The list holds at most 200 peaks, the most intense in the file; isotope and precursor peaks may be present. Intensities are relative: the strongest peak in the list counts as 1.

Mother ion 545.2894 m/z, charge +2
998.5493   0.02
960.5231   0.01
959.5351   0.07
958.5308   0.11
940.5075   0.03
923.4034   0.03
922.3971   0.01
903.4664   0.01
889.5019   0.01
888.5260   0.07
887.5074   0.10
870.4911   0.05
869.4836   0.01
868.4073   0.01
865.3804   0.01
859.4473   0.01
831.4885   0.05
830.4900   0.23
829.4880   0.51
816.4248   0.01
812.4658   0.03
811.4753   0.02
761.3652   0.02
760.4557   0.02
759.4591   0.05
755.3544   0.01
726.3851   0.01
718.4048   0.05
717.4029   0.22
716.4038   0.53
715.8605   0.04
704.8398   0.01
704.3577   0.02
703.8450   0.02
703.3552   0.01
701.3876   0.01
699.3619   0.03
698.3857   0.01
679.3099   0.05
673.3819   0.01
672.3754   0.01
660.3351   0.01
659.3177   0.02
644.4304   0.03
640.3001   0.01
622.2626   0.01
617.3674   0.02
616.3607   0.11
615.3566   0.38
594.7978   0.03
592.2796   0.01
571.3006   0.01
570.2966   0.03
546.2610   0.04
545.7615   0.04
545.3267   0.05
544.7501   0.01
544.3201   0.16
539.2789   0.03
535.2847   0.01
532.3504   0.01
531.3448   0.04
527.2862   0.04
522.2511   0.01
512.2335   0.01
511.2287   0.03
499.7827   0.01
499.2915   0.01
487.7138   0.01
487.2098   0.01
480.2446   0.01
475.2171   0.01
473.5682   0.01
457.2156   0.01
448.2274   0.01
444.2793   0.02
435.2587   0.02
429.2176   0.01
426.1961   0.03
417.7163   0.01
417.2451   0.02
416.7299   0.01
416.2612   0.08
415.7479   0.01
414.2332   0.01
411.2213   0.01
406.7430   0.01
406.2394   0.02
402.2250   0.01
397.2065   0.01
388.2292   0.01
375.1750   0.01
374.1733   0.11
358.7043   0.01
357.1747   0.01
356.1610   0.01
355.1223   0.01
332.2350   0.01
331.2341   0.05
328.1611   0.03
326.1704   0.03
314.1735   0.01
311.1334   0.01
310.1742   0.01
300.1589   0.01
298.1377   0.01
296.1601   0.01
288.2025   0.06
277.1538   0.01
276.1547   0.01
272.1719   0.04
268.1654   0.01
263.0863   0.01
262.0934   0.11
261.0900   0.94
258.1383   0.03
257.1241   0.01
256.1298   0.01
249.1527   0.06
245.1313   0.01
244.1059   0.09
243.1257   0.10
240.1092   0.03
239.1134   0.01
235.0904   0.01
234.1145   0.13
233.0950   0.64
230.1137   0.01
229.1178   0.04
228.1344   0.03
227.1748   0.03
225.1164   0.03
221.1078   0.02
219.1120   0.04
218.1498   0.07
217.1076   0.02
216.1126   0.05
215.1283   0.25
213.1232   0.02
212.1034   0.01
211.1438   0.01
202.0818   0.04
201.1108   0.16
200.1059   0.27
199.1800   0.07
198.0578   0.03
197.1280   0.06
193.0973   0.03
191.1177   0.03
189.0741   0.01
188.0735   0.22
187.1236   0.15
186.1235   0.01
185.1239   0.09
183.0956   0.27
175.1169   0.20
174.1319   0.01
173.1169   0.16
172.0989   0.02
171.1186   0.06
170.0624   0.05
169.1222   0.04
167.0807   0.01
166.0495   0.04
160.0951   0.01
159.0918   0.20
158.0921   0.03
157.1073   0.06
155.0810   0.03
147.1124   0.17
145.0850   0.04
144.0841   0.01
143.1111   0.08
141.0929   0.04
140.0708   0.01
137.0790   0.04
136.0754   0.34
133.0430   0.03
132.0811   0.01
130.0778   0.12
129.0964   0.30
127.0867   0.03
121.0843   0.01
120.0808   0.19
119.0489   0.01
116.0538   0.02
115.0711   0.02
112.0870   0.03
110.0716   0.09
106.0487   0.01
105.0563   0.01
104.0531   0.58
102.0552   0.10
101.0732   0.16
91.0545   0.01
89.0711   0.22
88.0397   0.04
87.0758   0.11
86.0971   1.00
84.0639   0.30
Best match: MELTAQQLR
Confidence in the match: 0.99
Mods: none; Monoisotopic mass: 1088.5648 Da; Error: -0.5 ppm; Bond coverage: 7 of 8; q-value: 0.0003; Measured neutral mass: 1088.564 Da; Residues whose order the peaks leave open: A5-Q6
Peak annotations: 86.0971 is immonium L/I, 102.0552 is immonium E, 104.0531 is immonium M, 105.0563 is immonium M isotope, 112.0870 is immonium R-NH3, 157.1073 is y1-H2O, 158.0921 is y1-NH3, 175.1169 is y1, 233.0950 is a2, 257.1241 is internal-QQ, 261.0900 is b2, 262.0934 is b2 isotope, 288.2025 is y2, 328.1611 is internal-AQQ, 356.1610 is b3-H2O, 358.7043 is y6++, 374.1733 is b3, 375.1750 is b3 isotope, 406.2394 is y7-H2O++, 406.7430 is y7-H2O++ isotope, 414.2332 is internal-LTAQ, 416.2612 is y3, 457.2156 is b4-H2O, 475.2171 is b4, 615.3566 is y5, 616.3607 is y5 isotope, 617.3674 is y5 2nd isotope, 716.4038 is y6, 717.4029 is y6 isotope, 718.4048 is y6 2nd isotope, 811.4753 is y7-H2O, 812.4658 is y7-NH3, 829.4880 is y7, 830.4900 is y7 isotope, 831.4885 is y7 2nd isotope, 958.5308 is y8, 959.5351 is y8 isotope

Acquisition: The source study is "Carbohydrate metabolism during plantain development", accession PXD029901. Sample: Musa AAB Group. Lyophilized fruit pulp; phenol extraction with ammonium acetate precipitation; 20 µg protein trypsin digested, C18 spin column cleanup; Ultimate 3000 UPLC with Q Exactive Orbitrap; label-free quantification in Progenesis with Mascot search. Experimental condition: material: fruit pulp; extract: phenol extraction, ammonium acetate precipitation, tryptic digest. The digesting enzyme was trypsin. The data come from Q Exactive.